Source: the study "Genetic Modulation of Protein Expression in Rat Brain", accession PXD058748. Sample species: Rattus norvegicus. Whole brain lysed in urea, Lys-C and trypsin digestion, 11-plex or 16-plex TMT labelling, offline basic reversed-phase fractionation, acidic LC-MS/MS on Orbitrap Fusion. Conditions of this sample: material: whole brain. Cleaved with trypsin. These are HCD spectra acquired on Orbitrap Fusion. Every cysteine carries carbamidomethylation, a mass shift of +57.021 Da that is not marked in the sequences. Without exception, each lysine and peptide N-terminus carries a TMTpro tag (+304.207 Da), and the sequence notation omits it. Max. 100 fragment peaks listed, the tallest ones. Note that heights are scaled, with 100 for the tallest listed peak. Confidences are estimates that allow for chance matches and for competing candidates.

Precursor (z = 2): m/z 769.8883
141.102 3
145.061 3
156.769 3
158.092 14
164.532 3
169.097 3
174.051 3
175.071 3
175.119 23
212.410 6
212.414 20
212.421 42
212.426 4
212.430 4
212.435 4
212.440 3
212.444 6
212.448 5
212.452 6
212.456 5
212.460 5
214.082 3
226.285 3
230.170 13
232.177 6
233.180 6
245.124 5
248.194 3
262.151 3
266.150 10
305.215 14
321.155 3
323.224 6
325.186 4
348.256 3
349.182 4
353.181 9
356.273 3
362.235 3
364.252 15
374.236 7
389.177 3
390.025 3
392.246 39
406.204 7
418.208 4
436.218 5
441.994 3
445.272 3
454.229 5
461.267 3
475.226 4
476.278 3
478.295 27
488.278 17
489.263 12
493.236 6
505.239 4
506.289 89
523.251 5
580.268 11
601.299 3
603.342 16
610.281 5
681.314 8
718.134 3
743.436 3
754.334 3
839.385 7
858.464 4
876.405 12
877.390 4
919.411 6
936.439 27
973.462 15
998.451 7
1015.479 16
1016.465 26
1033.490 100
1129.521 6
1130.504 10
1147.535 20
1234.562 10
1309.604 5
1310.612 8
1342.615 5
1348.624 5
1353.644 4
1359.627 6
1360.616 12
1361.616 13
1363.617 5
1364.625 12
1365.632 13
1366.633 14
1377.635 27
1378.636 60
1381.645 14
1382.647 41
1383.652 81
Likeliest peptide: SNPPASTSSGSSR (0.99)
Modifications: only the fixed ones
Elemental formula: C55[13C]7H104N18[15N]2O25
Calculated mass: 1537.7657 Da
Mass error: -2.4 ppm
Explained intensity: 49%
Cleavages seen: 11 of 12
Source protein: Zinc finger C2HC domain-containing protein 1A (Zc2hc1a, A0A8I6AU51)
Organism: Rattus norvegicus
Neutral mass: 1537.762 Da
Explained peaks:
* 141.10 = internal-PA-CO
* 145.06 = internal-SG
* 158.09 = y1-NH3
* 169.10 = internal-PA
* 175.07 = internal-SS
* 175.12 = y1
* 245.12 = y2-NH3
* 262.15 = y2
* 266.15 = internal-PPA
* 305.22 = intact tag
* 349.18 = y3
* 353.18 = internal-PPAS
* 364.25 = a1
* 389.18 = y4-NH3
* 392.25 = b1
* 406.20 = y4
* 454.23 = internal-PPAST
* 475.23 = y5-H2O
* 478.30 = a2
* 488.28 = b2-H2O
* 489.26 = b2-NH3
* 493.24 = y5
* 506.29 = b2
* 580.27 = y6
* 603.34 = b3
* 681.31 = y7
* 839.39 = y9
* 858.46 = b6
* 919.41 = y10-NH3
* 936.44 = y10
* 1015.48 = y11-H2O
* 1016.47 = y11-NH3
* 1033.49 = y11
* 1129.52 = y12-H2O
* 1130.50 = y12-NH3
* 1147.54 = y12